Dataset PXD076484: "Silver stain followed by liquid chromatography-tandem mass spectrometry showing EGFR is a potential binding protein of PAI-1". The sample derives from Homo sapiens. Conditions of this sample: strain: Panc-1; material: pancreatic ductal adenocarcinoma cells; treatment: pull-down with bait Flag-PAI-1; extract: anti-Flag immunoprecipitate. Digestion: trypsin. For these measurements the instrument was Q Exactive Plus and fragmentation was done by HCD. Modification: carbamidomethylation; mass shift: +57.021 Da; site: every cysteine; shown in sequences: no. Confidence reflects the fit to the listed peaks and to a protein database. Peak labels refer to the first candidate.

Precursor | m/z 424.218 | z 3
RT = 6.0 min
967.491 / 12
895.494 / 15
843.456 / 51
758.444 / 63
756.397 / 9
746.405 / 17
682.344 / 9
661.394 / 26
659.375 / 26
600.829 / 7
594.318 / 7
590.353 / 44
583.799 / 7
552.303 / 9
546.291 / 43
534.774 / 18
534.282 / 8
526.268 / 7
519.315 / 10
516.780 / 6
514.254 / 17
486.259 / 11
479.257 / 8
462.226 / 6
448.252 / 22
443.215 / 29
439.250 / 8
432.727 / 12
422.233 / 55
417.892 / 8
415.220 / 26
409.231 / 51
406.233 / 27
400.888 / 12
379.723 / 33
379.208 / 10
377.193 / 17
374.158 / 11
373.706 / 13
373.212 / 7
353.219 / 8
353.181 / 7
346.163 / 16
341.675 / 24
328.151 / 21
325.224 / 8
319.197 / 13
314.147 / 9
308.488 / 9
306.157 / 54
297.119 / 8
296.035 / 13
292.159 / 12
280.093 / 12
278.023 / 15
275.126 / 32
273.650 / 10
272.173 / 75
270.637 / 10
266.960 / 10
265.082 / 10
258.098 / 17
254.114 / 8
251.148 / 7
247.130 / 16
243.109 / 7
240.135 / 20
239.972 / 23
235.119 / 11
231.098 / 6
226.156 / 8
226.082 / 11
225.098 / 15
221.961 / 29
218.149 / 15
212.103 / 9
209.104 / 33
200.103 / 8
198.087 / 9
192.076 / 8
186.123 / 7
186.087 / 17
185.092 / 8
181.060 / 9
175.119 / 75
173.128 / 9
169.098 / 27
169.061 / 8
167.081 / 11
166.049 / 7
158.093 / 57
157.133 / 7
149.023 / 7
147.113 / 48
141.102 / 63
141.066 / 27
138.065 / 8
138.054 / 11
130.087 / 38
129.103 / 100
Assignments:
  175.119 y1 +R
  272.173 y2 +P
  409.231 y3 +H
  546.291 y4 +H
  273.650 y4++
  659.375 y5 +L
  746.405 y6 +S
  373.706 y6++
  843.456 y7 +P
  422.233 y7++
  479.257 y8++ +N
  186.087 b2 +NA
  314.147 b3 +Q
  534.282 y9-H2O++
  534.774 y9-NH3++
  169.061 b2-NH3
  297.119 b3-NH3
  158.093 a2
Top hit: NAQNPSLHHPR
Probability: 0.99
Other contenders: n/a
Monoisotopic mass: 1269.6327 Da
Protein: E3 ubiquitin-protein ligase UBR5 (UBR5, O95071)
Protein's organism: Homo sapiens
Likely co-fragmented peptide: APAHHPAAISTAK, charge 3, m/z 424.57; its peaks: y1 147.113, b2 169.098, y2 218.149, b3 240.135, y3 319.197, b4 377.193, y4 406.233, b5 514.254, y5 519.315, y6 590.353, b7 682.344, y8 758.444